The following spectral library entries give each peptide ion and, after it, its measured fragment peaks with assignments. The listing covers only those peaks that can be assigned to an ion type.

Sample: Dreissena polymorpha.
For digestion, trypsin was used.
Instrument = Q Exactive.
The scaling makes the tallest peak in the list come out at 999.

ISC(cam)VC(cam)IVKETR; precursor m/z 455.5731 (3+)
112.087 197 imm. R-NH3
158.093 256 y(1)-NH3
173.128 222 a(2)
175.119 999 y(1)
183.113 237 b(2)-H2O
276.168 282 y(2)
632.375 252 y(5)
745.455 175 y(6)
905.485 478 y(7)
Confidence in the match: secure, 99%

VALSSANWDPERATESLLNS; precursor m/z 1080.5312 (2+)
159.092 159 imm. W
171.113 340 b(2)
173.129 145 int(LS-CO)
183.113 162 int(LS-H2O)
201.124 297 int(LS)
202.082 194 y(2)-H2O
203.066 251 y(2)-NH3
220.092 151 y(2)
228.134 216 int(LN)
284.196 160 b(3)
684.331 236 int(PERATE)
829.414 141 b(8)
848.903 153 b(16)-H2O++
849.395 218 b(16)-NH3++
1199.599 222 y(11)-NH3
1216.613 999 y(11)
1314.603 134 y(12)-NH3
1331.652 440 y(12)
1498.732 143 b(14)
1517.744 288 y(13)
1627.788 286 b(15)
1631.781 269 y(14)
1714.791 166 b(16)
1789.831 175 y(16)
1799.883 164 a(17)
1827.883 263 b(17)
Confidence in the match: secure, 99%

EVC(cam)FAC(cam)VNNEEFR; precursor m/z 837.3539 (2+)
120.081 253 imm. F
133.043 780 imm. C(cam)
175.119 309 y(1)
201.124 440 a(2)
211.108 116 b(2)-H2O
229.119 123 b(2)
280.109 443 int(C(cam)F-CO)
308.107 236 int(C(cam)F)
322.188 301 y(2)
371.139 696 b(3)-H2O
379.144 305 int(C(cam)FA)
389.150 225 b(3)
451.231 155 y(3)
518.208 126 b(4)-H2O
580.274 90 y(4)
694.320 167 y(5)
791.328 137 y(6)-NH3
808.360 577 y(6)
907.427 482 y(7)
1050.441 102 y(8)-NH3
1067.459 973 y(8)
1121.471 88 y(9)-NH3
1138.497 999 y(9)
1285.566 558 y(10)
1445.607 209 y(11)
Confidence in the match: secure, 99%

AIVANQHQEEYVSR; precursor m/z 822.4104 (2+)
136.076 317 imm. Y
157.133 780 a(2)
171.112 206 int(VA)
175.119 319 y(1)
185.128 999 b(2)
262.152 206 y(2)
266.124 323 int(QH)
284.196 558 b(3)
524.293 320 y(4)
653.331 309 y(5)
672.306 257 y(11)-NH3++
680.820 315 y(11)++
730.354 327 y(12)++
782.362 451 y(6)
813.904 281 parent-NH3++
910.424 655 y(7)
1047.488 949 y(8)
1158.517 118 y(9)-NH3
1175.561 278 y(9)
1289.585 531 y(10)
1360.623 620 y(11)
Confidence in the match: secure, 99%